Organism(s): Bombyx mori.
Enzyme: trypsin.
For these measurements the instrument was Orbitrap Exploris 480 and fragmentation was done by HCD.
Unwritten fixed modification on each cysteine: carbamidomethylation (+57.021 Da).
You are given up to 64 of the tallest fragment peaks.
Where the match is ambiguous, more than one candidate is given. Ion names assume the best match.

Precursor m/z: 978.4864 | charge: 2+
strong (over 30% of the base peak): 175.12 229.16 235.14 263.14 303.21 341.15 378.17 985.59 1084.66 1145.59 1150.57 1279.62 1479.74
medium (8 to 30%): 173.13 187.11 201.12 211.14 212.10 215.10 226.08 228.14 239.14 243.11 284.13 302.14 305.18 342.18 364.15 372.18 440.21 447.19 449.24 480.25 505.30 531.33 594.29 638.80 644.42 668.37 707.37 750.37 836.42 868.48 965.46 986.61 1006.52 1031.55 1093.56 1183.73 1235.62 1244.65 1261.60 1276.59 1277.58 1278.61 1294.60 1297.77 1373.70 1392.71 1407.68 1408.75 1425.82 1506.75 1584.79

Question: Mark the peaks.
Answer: 480.25 is y4 | 594.29 is y5 +N | 707.37 is y6 +L | 836.42 is y7 +E | 1006.52 is y9 +GL | 1093.56 is y10 +S | 1150.57 is y11 +G | 1279.62 is y12 +E | 1392.71 is y13 +I | 1479.74 is y14 +S | 263.14 is b2 +YV | 378.17 is b3 +D | 1261.60 is y12-H2O | 235.14 is a2 | 284.13 is int(DVS-H2O) | 302.14 is int(DVS)

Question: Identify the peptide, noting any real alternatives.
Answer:
1. YVDVSIEGSGLELNDAFK (99%)